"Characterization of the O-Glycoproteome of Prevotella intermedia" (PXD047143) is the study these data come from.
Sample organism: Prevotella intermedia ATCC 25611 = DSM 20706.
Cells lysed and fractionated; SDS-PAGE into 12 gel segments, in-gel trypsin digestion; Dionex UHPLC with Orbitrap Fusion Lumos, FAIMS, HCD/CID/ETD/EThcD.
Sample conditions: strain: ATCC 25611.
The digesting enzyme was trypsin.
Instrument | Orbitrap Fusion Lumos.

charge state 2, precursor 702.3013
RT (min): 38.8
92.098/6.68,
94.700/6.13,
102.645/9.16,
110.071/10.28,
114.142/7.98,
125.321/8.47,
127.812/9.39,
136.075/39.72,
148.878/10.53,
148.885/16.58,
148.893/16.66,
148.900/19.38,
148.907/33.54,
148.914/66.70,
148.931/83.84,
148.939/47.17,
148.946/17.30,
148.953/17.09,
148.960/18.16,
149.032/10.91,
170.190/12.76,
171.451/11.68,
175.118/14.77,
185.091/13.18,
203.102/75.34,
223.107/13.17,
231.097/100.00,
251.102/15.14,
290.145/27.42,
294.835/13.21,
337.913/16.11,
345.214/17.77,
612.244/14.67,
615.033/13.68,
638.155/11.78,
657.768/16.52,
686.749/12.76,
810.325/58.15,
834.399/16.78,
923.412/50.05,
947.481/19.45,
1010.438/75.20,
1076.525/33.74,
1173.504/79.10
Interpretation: TEYSLDEFEN(deam)R (confidence 99%)
Monoisotopic mass: 1402.5889 Da
Precursor mass error: -0.6 ppm
Matched intensity: 46%
Stretches of unproven order: T1-E2, D6-E9
Assigned peaks: 175.118 y1 | 290.145 y2 | 810.325 y6 | 923.412 y7 | 1010.438 y8 | 1173.504 y9 | 231.097 b2 | 203.102 a2 | 223.107 internal-YS-CO | 251.102 internal-YS | 136.075 immonium Y